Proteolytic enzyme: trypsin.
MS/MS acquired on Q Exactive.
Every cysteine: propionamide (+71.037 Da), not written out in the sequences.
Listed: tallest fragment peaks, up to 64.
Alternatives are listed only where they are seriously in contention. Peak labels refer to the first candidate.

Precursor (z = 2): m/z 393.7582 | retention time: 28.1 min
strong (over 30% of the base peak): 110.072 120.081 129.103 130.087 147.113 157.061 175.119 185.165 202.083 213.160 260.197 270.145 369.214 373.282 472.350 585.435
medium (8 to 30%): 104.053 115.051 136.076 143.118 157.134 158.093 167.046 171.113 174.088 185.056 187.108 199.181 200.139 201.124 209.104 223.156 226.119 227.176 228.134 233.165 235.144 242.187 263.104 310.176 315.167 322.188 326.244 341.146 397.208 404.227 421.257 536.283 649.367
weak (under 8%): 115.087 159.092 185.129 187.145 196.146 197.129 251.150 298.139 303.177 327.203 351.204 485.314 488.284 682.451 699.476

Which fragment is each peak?
ion	m/z
y1	147.113
y2	260.197
y3	373.282
y4	472.350
y5	585.435
y6	699.476
b2	202.083
b3	315.167
y1-H2O	129.103
y1-NH3	130.087
y2-H2O	242.187
y6-NH3	682.451
b2-NH3	185.056
b3-NH3	298.139
b4-NH3	397.208
a2	174.088
internal IVL	326.244
internal NIV	327.203

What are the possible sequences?
SNIVLLK 0.99

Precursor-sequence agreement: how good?
theoretical_mz=393.7578; error=+1.0 ppm.

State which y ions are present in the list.
y1, y2, y3, y4, y5 and y6.

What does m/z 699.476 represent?
That peak, m/z 699.476, is y6: the last 6 residues (NIVLLK), charge 1+.

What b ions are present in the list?
b2 and b3.